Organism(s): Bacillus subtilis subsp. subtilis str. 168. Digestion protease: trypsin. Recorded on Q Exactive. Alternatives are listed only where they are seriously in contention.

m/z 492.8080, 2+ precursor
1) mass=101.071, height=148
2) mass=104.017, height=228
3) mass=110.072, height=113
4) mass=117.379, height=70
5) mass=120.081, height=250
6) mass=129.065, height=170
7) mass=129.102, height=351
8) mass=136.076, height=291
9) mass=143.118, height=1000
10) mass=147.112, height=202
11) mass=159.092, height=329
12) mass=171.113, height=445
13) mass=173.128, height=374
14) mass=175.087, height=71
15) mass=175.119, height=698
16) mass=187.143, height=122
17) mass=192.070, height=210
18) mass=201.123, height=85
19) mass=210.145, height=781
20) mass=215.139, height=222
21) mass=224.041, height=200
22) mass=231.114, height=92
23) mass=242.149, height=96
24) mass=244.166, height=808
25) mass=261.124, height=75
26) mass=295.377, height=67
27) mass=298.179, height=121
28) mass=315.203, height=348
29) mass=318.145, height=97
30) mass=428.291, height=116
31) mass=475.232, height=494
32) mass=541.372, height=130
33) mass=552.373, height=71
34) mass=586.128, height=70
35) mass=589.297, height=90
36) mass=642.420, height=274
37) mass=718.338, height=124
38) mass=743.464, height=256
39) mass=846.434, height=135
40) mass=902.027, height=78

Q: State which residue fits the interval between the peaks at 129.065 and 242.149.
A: With a residue mass of 113.084, leucine or isoleucine (L/I) matches the gap of 113.084.

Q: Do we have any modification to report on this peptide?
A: The answer is no.

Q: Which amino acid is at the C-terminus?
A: Residue: lysine (K).

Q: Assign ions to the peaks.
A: y1 +K = 147.112; y2 +P = 244.166; y3 +A = 315.203; y4 +I = 428.291; y5 +I = 541.372; y6 +T = 642.420; y7 +T = 743.464; b2 +AG = 129.065; b3 +L = 242.149; y1-H2O = 129.102; y3-NH3 = 298.179; a2 = 101.071

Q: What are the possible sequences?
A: AGLTTIIAPK (secure, 99%)